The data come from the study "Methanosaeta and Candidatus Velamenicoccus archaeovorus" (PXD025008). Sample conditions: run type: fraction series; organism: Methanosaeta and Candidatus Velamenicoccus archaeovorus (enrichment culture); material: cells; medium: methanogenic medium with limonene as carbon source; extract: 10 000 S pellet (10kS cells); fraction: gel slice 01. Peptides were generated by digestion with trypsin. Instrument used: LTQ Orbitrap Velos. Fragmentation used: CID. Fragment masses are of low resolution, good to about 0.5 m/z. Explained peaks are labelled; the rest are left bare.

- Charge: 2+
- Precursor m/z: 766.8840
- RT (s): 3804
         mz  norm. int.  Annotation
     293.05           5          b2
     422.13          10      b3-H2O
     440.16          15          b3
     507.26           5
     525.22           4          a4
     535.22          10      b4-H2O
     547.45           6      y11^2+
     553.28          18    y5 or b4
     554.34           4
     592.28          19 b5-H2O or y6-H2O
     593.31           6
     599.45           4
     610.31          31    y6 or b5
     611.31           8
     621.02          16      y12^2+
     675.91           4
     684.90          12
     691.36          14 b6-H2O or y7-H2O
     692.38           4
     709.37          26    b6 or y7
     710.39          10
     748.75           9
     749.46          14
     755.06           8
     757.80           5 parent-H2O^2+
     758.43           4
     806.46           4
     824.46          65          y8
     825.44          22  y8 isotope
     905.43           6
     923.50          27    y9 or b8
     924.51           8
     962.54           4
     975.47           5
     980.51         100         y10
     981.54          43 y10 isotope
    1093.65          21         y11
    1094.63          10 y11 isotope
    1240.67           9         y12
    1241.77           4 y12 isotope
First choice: EYFIGVDVGGTFTK
Confidence: 99%
Molecular formula: C72H105N15O22 | Theoretical neutral mass: 1531.7559 Da | Precursor error: -1.6 ppm | Intensity explained: 80% | Precursor neutral mass: 1531.753 Da